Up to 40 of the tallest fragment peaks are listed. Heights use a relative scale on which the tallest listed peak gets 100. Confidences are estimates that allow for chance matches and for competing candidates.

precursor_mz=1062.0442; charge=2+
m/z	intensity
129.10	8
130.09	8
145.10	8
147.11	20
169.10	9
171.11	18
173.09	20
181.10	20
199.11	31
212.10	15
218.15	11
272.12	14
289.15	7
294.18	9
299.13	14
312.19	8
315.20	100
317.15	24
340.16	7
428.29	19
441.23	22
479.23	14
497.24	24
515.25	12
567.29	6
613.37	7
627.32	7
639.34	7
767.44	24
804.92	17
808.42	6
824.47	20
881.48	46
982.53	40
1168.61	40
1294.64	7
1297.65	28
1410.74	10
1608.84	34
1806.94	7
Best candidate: ATGSPTPTLEWTGGPGGQLPAK
Match probability: 99%
Chemical formula: C94H147N25O31 | Intensity explained: 95% | Bonds covered: 15 of 21 | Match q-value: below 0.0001 | Species: Homo sapiens | Peptide ends: one end was not made by the enzyme
Peak labels:
y1: 147.11
y2: 218.15
y3: 315.20
y4: 428.29
y6: 613.37
y8: 767.44
y9: 824.47
y10: 881.48
y11: 982.53
y12: 1168.61
y13: 1297.65
y14: 1410.74
y16: 1608.84
y16 2+: 804.92
y18: 1806.94
b2: 173.09
b4: 317.15
b6: 515.25
y1-H2O: 129.10
y1-NH3: 130.09
b3-H2O: 212.10
b4-H2O: 299.13
b6-H2O: 497.24
b9-H2O: 808.42
a2: 145.10
a4: 289.15
PA internal: 169.10
PT-CO internal: 171.11
PT-H2O internal: 181.10
PT internal: 199.11
PTL-H2O internal: 294.18
PTL internal: 312.19
PGGQ internal: 340.16
PTLE internal: 441.23
PTLEW internal: 627.32
PTPTLE internal: 639.34

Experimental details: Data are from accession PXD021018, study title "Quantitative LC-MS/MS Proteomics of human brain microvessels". The sample was obtained from Homo sapiens. Sample details: material: brain microvessels; extract: tryptic peptides (FASP). Digested with trypsin. Recorded with HCD fragmentation (instrument: Q Exactive HF).